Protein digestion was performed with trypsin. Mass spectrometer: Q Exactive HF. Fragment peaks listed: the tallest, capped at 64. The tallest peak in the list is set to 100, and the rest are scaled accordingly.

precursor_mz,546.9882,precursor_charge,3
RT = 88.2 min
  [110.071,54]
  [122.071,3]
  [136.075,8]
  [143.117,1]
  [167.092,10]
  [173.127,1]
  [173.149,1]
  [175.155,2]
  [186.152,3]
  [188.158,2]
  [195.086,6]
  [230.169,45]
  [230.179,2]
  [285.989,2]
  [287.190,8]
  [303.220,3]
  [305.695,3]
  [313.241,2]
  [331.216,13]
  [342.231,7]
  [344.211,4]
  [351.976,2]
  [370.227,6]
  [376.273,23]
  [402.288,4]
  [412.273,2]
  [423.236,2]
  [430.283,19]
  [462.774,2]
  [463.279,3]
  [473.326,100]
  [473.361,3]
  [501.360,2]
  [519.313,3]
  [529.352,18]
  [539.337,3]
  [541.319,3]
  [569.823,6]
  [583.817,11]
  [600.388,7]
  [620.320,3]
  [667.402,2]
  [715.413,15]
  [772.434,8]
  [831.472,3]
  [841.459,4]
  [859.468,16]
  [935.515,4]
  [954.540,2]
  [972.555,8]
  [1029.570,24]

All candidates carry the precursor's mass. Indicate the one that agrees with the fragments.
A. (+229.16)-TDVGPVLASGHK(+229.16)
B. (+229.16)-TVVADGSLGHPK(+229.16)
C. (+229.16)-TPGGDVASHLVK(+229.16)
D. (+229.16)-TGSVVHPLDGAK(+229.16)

Answer: B

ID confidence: 0.99
Assigned peaks:
110.07  H immonium
167.09  internal-GH-CO
195.09  internal-GH
230.17  cleaved tag
303.22  a1+
305.70  y3++
331.22  b1+
376.27  y1+
402.29  a2+
412.27  b2-H2O+
430.28  b2+
462.77  y7++
463.28  y7++ iso1
473.33  y2+
501.36  a3+
529.35  b3+
583.82  b10++
600.39  b4+
667.40  y4+
715.41  b5+
772.43  b6+
831.47  a7+
841.46  b7-H2O+
859.47  b7+
954.54  b8-H2O+
972.56  b8+
1029.57  b9+